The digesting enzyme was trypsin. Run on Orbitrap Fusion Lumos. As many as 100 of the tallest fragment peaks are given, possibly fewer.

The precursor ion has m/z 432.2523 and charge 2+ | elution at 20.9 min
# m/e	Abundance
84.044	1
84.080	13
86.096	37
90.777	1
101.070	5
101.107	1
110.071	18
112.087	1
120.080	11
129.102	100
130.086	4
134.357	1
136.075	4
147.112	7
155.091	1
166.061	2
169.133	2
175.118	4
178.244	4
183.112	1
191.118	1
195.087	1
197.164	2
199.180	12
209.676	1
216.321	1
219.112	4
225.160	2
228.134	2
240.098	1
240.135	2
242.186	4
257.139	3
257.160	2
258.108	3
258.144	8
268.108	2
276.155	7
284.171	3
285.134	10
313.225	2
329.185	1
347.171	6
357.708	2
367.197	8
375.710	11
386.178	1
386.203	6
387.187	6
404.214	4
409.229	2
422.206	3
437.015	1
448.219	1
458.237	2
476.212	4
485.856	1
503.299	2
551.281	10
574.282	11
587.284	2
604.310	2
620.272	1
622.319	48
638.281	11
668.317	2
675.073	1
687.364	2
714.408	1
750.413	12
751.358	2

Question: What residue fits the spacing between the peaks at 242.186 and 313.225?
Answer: Subtraction gives 71.039, which matches the residue mass of alanine (A) (71.037).

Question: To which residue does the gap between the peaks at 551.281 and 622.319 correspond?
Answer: Here the gap is 71.038, a match for alanine (A) with its residue mass of 71.037.

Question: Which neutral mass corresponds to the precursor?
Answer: The calculation (m/z − 1.00728) × 2 returns 862.490 Da.

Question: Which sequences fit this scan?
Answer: LKAFQEK
Chance of being right: 99%

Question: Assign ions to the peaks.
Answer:
129.102  y1-H2O
622.319  y5
86.096  immonium L/I
84.080  immonium K-NH3
750.413  y6
375.710  y6^2+
120.080  immonium F
551.281  y4
367.197  y6-NH3^2+
258.144  y2-H2O
147.112  y1
276.155  y2
387.187  y3-NH3
347.171  internal AFQ
386.203  y3-H2O
101.070  immonium Q
242.186  b2
130.086  y1-NH3
404.214  y3
219.112  internal AF
476.212  internal AFQE
258.108  internal QE
225.160  b2-NH3
313.225  b3
604.310  y5-H2O
191.118  internal AF-CO
101.107  immonium K
240.098  internal QE-H2O
84.044  immonium E-H2O

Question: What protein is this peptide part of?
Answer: Uncharacterized protein (CTM46_08545, A0A2D3LLM3), residues 121 to 127 (other genes whose proteins hold it: 12).